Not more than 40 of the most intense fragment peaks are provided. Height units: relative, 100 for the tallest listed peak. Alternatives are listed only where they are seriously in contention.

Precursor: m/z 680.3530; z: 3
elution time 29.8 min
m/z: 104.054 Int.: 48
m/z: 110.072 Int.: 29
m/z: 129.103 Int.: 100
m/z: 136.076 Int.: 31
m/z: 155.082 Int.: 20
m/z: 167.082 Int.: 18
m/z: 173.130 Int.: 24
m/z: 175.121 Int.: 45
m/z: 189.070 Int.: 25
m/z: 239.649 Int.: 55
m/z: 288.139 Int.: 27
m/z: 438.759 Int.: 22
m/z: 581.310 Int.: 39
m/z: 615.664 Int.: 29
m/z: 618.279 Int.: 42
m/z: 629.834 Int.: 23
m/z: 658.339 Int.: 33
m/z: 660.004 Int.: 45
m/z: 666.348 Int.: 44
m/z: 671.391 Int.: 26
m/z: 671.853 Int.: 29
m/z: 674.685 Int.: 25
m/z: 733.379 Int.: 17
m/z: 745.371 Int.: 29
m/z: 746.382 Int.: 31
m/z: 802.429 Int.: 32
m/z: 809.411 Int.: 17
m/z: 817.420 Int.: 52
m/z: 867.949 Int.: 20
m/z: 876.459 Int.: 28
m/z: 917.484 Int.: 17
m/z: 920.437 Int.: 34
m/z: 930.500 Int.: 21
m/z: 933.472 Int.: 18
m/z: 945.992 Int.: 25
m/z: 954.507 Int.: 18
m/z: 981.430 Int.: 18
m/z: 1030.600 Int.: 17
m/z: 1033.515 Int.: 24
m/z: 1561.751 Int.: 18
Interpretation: MGVMFNRTPEGLLDFRR
Reliability: 0.90
Runners-up: nothing close
PTMs: none; Monoisotopic mass: 2038.0241 Da; Mass error: +6.4 ppm; Backbone bonds with an ion: 6 of 16; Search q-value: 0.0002; Precursor neutral mass: 2038.037 Da
Fragment assignments: {"175.121": "y1+", "239.649": "y3++", "438.759": "y7++", "876.459": "y14++", "954.507": "y16++", "189.070": "b2+", "288.139": "b3+", "1561.751": "b14+", "802.429": "y13-NH3++", "867.949": "y14-NH3++", "917.484": "y15-NH3++", "945.992": "y16-NH3++", "104.054": "M immonium"}

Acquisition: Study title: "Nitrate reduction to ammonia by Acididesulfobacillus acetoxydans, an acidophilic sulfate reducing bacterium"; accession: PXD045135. The sample under study is from Acididesulfobacillus acetoxydans. Recorded for this sample: strain: DSM 29876; material: cells; medium: anoxic basal medium with glycerol and yeast extract; time: mid-exponential phase; treatment: sulfate as electron acceptor (20 mM sulfate). Proteins were subjected to digestion with trypsin. Instrument: Orbitrap Exploris 480 (fragmentation by HCD).